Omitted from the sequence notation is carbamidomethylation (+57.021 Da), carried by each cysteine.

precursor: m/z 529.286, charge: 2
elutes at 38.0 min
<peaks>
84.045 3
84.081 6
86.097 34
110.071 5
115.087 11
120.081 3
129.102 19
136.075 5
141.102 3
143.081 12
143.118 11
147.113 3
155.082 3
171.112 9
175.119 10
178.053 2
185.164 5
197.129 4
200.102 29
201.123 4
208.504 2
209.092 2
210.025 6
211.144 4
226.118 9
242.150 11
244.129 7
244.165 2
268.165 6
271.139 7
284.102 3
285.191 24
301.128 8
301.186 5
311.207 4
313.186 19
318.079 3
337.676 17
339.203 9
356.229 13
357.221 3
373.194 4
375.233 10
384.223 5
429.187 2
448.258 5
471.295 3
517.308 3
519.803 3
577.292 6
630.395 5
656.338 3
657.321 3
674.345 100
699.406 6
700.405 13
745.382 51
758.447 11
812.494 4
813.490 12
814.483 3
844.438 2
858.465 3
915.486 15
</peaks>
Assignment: AAGLAPSDLSR
Chance of being right: 0.99
Close rivals: nothing close
Molecular formula: C44H76N14O16
Calculated monoisotopic mass: 1056.5564 Da
Explained intensity: 68%
Bonds covered: 7 of 10
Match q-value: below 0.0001
Neutral mass: 1056.557 Da
Order not fixed by the main ion series: S7-D8, L9-S10
Fragment annotation:
y6 674.345
y7 745.382
Imm-L/I 86.097
b3 200.102
a4 285.191
b4 313.186
y6^2 337.676
y9 915.486
a5 356.229
b2 143.081
internal AGL 242.150
internal GL-CO 143.118
a2 115.087
y1 175.119
y3 375.233
internal GL 171.112
internal GLAP 339.203
y5 577.292
b5 384.223
y7^2 373.194
internal LS 201.123
y8 858.465
y6-NH3 657.321
y3-H2O 357.221
y6-H2O 656.338

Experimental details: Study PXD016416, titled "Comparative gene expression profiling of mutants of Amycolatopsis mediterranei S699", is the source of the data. This one is from Amycolatopsis mediterranei S699. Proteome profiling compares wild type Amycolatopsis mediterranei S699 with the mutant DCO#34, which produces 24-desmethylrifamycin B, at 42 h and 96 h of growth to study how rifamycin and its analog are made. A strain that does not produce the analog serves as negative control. Conditions of this sample: material: cells. The proteins underwent trypsin digestion. Acquisition was done on Q Exactive.